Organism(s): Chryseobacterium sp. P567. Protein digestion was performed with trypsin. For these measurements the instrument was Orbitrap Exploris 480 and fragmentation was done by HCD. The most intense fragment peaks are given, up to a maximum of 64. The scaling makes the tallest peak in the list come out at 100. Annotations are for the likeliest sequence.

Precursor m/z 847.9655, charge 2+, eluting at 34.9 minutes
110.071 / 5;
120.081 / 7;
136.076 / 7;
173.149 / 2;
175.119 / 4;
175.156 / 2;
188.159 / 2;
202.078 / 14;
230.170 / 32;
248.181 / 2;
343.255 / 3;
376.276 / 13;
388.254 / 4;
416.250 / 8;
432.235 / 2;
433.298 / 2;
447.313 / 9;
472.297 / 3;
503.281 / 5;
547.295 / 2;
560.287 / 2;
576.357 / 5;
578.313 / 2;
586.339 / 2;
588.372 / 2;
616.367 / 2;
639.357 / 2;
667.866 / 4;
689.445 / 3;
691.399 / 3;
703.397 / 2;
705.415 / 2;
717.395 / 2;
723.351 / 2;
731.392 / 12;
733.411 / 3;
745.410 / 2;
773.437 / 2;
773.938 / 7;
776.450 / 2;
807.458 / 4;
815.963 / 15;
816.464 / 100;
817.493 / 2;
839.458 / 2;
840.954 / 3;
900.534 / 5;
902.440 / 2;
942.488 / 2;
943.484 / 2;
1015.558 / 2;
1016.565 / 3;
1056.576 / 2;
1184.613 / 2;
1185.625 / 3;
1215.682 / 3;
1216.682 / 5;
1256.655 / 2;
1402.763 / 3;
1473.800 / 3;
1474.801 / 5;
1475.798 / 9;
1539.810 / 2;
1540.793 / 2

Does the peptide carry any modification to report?
Yes. Modification entry: a TMT 6/10/11-plex tag on the N-terminus, oxidation on M5 and a TMT 6/10/11-plex tag on K10.

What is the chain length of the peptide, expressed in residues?
10 residues.

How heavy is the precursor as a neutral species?
1693.916 Da, the result of (m/z minus 1.00728) times 2.

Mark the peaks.
y1	376.28
y2	447.31
y3	576.36
y4	689.45
y5	817.49
b1	416.25
b2	503.28
b3	616.37
b4	731.39
y6-CH4SO	900.53
y7-CH4SO	1015.56
y9-CH4SO	1215.68
b6-CH4SO	942.49
b8-CH4SO	1184.61
a1	388.25
a3	588.37
a4	703.40
p-CH4SO²⁺	815.96
p-NH3²⁺	839.46
whole tag	230.17
y9-CH4SO+i	1216.68

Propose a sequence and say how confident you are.
(tmt)-WSLDM(ox)QLEAK(tmt) - very high, 99%

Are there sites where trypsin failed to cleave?
No.

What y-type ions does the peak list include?
y1, y2, y3, y4 and y5.